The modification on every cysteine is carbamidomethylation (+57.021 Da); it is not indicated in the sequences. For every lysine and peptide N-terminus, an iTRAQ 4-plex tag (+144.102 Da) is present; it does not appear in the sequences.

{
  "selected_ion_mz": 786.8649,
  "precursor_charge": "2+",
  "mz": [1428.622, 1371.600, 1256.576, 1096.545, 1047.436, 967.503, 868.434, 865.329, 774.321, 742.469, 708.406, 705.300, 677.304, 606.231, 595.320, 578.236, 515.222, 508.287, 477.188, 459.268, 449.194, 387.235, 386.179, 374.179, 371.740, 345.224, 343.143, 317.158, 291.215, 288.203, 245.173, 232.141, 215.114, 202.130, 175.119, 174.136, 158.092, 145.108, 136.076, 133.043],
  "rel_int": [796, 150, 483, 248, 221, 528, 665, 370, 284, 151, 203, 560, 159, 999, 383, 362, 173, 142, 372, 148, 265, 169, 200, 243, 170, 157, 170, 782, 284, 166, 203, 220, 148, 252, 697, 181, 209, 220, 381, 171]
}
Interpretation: GDCEVCISYLGR, probability 0.99
Calculated mass: 1571.7194 Da
Species: Mus musculus
Order not fixed by the main ion series: none
Fragment matches: 133.043 [imm. C(cam)]; 136.076 [imm. Y]; 145.108 [intact tag]; 158.092 [y1-NH3+]; 174.136 [a1+]; 175.119 [y1+]; 202.130 [b1+]; 215.114 [y2-NH3+]; 232.141 [y2+]; 317.158 [b2+]; 345.224 [y3+]; 449.194 [a3+]; 477.188 [b3+]; 508.287 [y4+]; 578.236 [a4+]; 595.320 [y5+]; 606.231 [b4+]; 677.304 [y11-H2O++]; 705.300 [b5+]; 708.406 [y6+]; 865.329 [b6+]; 868.434 [y7+]; 967.503 [y8+]; 1047.436 [b8-H2O+]; 1096.545 [y9+]; 1256.576 [y10+]; 1371.600 [y11+]

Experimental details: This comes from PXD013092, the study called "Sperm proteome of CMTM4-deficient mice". Origin (species): Mus musculus. Sample details: material: sperm; itraq mix: Cmtm4 knockout and wild type. Enzyme: trypsin. MS used: Q Exactive.